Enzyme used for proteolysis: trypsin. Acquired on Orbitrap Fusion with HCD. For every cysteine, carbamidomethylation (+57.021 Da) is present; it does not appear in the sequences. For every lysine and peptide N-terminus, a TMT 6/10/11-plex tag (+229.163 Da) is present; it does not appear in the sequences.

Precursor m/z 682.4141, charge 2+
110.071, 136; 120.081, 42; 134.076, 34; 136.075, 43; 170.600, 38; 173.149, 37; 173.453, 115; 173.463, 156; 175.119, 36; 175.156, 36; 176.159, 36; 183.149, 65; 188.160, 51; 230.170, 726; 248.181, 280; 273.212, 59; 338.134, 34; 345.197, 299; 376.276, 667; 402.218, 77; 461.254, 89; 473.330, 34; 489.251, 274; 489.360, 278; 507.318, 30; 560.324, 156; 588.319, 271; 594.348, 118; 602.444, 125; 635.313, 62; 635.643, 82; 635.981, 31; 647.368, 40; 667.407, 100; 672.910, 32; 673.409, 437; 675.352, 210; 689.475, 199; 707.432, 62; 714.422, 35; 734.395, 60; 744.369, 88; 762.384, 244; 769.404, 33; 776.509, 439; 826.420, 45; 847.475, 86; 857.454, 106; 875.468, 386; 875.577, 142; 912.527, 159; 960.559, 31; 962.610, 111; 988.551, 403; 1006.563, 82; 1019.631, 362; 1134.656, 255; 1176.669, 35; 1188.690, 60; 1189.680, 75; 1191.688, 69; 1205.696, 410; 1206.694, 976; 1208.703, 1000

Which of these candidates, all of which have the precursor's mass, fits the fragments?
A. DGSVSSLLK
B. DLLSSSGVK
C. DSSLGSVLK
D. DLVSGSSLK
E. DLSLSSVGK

Pick A, DGSVSSLLK. Totals of matched b and y ions: 16 for A, 4 for B, 6 for C, 6 for D and 4 for E.

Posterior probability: 99%
Fragment annotation:
* 376.276 = y1
* 489.360 = y2
* 602.444 = y3
* 689.475 = y4
* 776.509 = y5
* 875.577 = y6
* 962.610 = y7
* 1019.631 = y8
* 345.197 = b1
* 402.218 = b2
* 489.251 = b3
* 588.319 = b4
* 675.352 = b5
* 762.384 = b6
* 875.468 = b7
* 988.551 = b8
* 744.369 = b6-H2O
* 857.454 = b7-H2O
* 461.254 = a3
* 560.324 = a4
* 847.475 = a7
* 960.559 = a8
* 673.409 = prec-H2O++
* 230.170 = intact tag